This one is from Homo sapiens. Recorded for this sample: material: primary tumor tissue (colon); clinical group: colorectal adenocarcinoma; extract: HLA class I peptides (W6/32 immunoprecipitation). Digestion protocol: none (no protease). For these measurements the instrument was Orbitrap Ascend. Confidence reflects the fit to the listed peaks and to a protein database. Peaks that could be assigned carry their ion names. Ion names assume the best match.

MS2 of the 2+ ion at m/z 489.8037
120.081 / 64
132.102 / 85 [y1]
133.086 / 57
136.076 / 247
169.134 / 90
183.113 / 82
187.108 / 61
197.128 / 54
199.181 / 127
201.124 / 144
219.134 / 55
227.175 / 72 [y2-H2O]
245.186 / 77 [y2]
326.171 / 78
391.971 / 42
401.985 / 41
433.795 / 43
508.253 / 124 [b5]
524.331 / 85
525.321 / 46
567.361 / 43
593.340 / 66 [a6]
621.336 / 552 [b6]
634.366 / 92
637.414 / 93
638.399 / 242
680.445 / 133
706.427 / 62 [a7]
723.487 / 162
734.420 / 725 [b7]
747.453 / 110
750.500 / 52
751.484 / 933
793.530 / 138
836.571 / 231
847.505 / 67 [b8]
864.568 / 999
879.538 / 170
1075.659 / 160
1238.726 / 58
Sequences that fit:
* AHLDAILIL	98%
PTMs: none
Chemical formula: C46H79N11O12
Calculated mass: 977.5910 Da
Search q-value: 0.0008
Probable co-eluting peptide: EVYPVELLLVRH (3+), giving 524.331 [y4], 637.414 [y5], 750.500 [y6], 879.538 [y7], 1075.659 [y9], 1238.726 [y10]